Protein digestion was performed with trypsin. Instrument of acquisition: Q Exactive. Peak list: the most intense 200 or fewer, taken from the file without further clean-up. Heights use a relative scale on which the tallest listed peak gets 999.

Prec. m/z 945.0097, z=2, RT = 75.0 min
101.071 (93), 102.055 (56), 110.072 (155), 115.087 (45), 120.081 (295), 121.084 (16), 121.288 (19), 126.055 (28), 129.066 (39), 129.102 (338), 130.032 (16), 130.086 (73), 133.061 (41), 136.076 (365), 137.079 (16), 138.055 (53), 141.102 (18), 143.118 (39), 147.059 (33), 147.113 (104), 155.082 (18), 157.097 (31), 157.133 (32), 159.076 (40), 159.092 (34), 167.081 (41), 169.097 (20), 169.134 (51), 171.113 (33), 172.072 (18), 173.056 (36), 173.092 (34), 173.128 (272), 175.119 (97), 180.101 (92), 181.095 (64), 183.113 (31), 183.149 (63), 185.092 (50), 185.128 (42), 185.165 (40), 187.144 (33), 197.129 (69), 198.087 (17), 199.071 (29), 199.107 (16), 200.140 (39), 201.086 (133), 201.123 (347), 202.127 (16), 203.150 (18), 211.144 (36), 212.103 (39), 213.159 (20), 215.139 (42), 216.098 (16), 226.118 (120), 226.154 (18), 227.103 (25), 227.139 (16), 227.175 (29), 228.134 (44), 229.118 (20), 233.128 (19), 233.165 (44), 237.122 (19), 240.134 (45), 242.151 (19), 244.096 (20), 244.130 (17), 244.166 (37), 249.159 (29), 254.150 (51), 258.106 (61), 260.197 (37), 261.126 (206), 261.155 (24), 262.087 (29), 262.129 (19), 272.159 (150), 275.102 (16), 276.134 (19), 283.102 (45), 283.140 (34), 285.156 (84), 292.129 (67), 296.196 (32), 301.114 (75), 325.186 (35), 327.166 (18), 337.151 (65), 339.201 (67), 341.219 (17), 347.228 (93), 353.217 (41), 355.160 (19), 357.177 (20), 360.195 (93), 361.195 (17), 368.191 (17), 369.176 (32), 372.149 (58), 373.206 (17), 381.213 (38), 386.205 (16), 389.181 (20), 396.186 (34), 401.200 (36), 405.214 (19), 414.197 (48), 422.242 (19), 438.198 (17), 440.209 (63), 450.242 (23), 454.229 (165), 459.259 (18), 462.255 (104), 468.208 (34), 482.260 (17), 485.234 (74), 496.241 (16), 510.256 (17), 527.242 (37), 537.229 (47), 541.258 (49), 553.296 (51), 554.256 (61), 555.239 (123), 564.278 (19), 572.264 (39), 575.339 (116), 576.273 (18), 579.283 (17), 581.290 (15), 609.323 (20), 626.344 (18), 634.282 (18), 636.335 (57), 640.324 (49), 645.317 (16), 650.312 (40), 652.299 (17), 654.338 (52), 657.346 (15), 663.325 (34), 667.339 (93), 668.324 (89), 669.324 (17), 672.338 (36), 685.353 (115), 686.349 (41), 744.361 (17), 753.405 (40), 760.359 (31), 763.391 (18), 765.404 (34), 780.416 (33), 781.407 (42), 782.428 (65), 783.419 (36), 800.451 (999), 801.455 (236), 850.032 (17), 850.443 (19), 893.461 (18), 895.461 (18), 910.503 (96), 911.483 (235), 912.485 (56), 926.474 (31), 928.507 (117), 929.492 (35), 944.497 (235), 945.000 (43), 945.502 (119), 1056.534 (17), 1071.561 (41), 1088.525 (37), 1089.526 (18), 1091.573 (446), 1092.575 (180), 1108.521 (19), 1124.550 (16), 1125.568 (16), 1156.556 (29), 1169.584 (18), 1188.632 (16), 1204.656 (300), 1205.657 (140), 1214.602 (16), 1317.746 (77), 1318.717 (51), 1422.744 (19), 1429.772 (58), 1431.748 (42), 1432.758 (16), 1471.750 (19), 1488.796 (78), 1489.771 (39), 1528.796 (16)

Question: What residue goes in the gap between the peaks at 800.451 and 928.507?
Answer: The two peaks differ by 128.056; this matches glutamine (Q), residue mass 128.059.

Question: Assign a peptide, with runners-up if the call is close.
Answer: SLAEGNLLYQPQLDSLK
Chance of being right: 99%

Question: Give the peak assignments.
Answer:
mz,ion
147.113,y(1)
260.197,y(2)
347.228,y(3)
462.255,y(4)
575.339,y(5)
800.451,y(7)
928.507,y(8)
1091.573,y(9)
1204.656,y(10)
1317.746,y(11)
1488.796,y(13)
201.123,b(2)
272.159,b(3)
401.200,b(4)
572.264,b(6)
685.353,b(7)
129.102,y(1)-H2O
130.086,y(1)-NH3
783.419,y(7)-NH3
910.503,y(8)-H2O
911.483,y(8)-NH3
183.113,b(2)-H2O
254.150,b(3)-H2O
440.209,b(5)-H2O
554.256,b(6)-H2O
555.239,b(6)-NH3
667.339,b(7)-H2O
668.324,b(7)-NH3
780.416,b(8)-H2O
781.407,b(8)-NH3
1169.584,b(11)-NH3
173.128,a(2)
244.166,a(3)
373.206,a(4)
945.000,parent²⁺
157.133,internal LA-CO
172.072,internal GN
173.092,internal AE-CO
185.128,internal LA
200.140,internal NL-CO
201.086,internal AE
226.118,internal QP
227.175,internal LL
228.134,internal NL
229.118,internal LD
242.151,internal QL
258.106,internal AEG
283.102,internal EGN-H2O
285.156,internal GNL
292.129,internal YQ
301.114,internal EGN
339.201,internal PQL
341.219,internal NLL
357.177,internal QLD
372.149,internal AEGN
389.181,internal YQP
405.214,internal LYQ
414.197,internal EGNL
454.229,internal PQLD
541.258,internal PQLDS
101.071,Imm-Q
102.055,Imm-E
136.076,Imm-Y
137.079,Imm-Y+i
202.127,b(2)+i
669.324,b(7)-NH3+i
801.455,y(7)+i
912.485,y(8)-NH3+i
1092.575,y(9)+i
1205.657,y(10)+i

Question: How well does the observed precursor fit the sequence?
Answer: Expected m/z 945.0044; deviation +5.6 ppm.